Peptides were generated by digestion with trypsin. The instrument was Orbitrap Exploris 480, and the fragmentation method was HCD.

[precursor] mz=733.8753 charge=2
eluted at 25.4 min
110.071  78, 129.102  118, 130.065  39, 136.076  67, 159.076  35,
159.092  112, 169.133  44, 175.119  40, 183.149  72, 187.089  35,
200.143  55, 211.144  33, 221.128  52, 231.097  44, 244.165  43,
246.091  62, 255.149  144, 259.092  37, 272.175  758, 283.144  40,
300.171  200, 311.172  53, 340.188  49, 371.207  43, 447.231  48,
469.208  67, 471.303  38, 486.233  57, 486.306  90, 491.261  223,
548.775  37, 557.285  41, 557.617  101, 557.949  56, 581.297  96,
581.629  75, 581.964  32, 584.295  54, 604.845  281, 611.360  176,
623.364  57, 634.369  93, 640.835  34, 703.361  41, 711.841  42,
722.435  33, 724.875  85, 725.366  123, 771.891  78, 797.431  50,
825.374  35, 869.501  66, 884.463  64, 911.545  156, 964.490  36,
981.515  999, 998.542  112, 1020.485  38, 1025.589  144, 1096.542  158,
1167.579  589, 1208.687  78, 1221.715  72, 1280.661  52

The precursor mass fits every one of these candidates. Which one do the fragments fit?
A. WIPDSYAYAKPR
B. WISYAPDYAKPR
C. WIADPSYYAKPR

WIADPSYYAKPR, candidate C.

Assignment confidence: 99%
Fragment assignments:
* 136.076 = imm. Y
* 159.092 = imm. W
* 175.119 = y1+
* 272.175 = y2+
* 300.171 = b2+
* 371.207 = b3+
* 471.303 = y4+
* 486.233 = b4+
* 491.261 = y8++
* 548.775 = y9++
* 584.295 = y10++
* 634.369 = y5+
* 640.835 = y11++
* 724.875 = precursor-H2O++
* 725.366 = precursor-NH3++
* 797.431 = y6+
* 884.463 = y7+
* 964.490 = y8-NH3+
* 981.515 = y8+
* 1096.542 = y9+
* 1167.579 = y10+
* 1280.661 = y11+